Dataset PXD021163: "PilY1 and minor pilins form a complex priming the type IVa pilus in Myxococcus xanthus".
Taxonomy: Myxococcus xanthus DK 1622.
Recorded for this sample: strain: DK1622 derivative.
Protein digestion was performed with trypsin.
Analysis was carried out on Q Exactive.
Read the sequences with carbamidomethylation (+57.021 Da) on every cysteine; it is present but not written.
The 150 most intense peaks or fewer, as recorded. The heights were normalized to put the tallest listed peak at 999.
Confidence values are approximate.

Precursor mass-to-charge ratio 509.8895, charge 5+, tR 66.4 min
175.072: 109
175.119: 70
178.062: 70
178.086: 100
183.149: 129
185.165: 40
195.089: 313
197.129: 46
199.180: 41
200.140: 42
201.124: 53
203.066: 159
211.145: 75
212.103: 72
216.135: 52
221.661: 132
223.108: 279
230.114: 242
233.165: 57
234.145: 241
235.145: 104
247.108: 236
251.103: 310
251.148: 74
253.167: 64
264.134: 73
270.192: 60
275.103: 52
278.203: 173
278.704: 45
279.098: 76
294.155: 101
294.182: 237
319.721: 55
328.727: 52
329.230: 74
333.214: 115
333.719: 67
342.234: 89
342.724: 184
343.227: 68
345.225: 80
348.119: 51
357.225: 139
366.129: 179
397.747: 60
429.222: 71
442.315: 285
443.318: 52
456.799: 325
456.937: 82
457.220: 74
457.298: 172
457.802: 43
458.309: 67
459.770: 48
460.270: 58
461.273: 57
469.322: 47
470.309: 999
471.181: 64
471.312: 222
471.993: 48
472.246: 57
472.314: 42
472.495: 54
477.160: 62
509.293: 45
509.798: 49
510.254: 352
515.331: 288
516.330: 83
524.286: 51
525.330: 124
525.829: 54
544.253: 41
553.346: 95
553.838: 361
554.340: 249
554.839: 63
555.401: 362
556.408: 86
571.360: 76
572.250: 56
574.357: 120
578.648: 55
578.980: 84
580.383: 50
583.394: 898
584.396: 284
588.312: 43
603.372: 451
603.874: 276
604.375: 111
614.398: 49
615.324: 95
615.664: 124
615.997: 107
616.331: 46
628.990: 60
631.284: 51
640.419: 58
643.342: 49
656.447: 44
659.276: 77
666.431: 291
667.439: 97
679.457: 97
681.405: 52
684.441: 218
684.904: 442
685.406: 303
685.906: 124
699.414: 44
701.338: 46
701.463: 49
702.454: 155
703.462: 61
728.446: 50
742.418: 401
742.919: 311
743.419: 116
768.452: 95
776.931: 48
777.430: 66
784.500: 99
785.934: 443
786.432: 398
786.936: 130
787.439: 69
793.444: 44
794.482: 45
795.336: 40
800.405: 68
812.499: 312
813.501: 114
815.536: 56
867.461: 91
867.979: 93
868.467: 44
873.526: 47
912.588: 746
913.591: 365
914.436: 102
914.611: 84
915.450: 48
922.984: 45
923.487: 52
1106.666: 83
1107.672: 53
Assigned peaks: 234.145 (y2 +SK) | 333.214 (y3 +V) | 574.357 (y5 +LQ) | 702.454 (y6 +K) | 815.536 (y7 +I) | 912.588 (y8 +P) | 456.799 (y8(2+)) | 525.330 (y9(2+) +H) | 1106.666 (y10 +G) | 553.838 (y10(2+)) | 603.372 (y11(2+) +V) | 684.904 (y12(2+) +Y) | 456.937 (y12(3+)) | 742.418 (y13(2+) +D) | 785.934 (y14(2+) +S) | 524.286 (y14(3+)) | 867.461 (y15(2+) +Y) | 578.648 (y15(3+)) | 270.192 (b2 +LR) | 357.225 (b3 +S) | 470.309 (b4 +L) | 583.394 (b5 +I) | 684.441 (b6 +T) | 342.724 (b6(2+)) | 812.499 (b7 +Q) | 615.324 (b16(3+)) | 216.135 (y2-18) | 776.931 (y14-18(2+)) | 922.984 (y16-17(2+)) | 253.167 (b2-17) | 666.431 (b6-18) | 794.482 (b7-18) | 397.747 (b7-18(2+)) | 329.230 (a3) | 442.315 (a4) | 555.401 (a5) | 656.447 (a6) | 784.500 (a7) | 175.072 (internal SD-28) | 183.149 (internal PI-28) | 195.089 (internal GH) | 201.124 (internal SL) | 203.066 (internal SD) | 211.145 (internal PI) | 212.103 (internal TQ-18) | 223.108 (internal YS-28) | 230.114 (internal TQ) | 251.103 (internal YS) | 279.098 (internal DY) | 294.155 (internal VGH) | 348.119 (internal YSD-18) | 366.129 (internal YSD) | 457.220 (internal YVGH) | 580.383 (internal PIKLQ) | 343.227 (b6(2+) M+1) | 443.318 (a4 M+1) | 457.298 (y8(2+) M+1) | 457.802 (y8(2+) M+2) | 471.312 (b4 M+1) | 472.314 (b4 M+2) | 525.829 (y9(2+) M+1) | 554.340 (y10(2+) M+1) | 554.839 (y10(2+) M+2) | 556.408 (a5 M+1) | 578.980 (y15(3+) M+1) | 584.396 (b5 M+1) | 603.874 (y11(2+) M+1) | 604.375 (y11(2+) M+2) | 667.439 (b6-18 M+1) | 685.406 (y12(2+) M+1) | 685.906 (y12(2+) M+2) | 703.462 (y6 M+1) | 742.919 (y13(2+) M+1) | 743.419 (y13(2+) M+2) | 777.430 (y14-18(2+) M+1) | 786.432 (y14(2+) M+1) | 786.936 (y14(2+) M+2) | 787.439 (y14(2+) M+3) | 813.501 (b7 M+1) | 913.591 (y8 M+1) | 923.487 (y16-17(2+) M+1) | 1107.672 (y10 M+1)
Top hit: LRSLITQYSDYVGHPIKLQVSK (prob. 0.99)
Modifications: none
Formula: C116H189N31O33
Explained intensity: 74%
Protein match: Chaperone protein HtpG (htpG, Q1CZI7)
Residues: 198-219
Observed mass: 2544.411 Da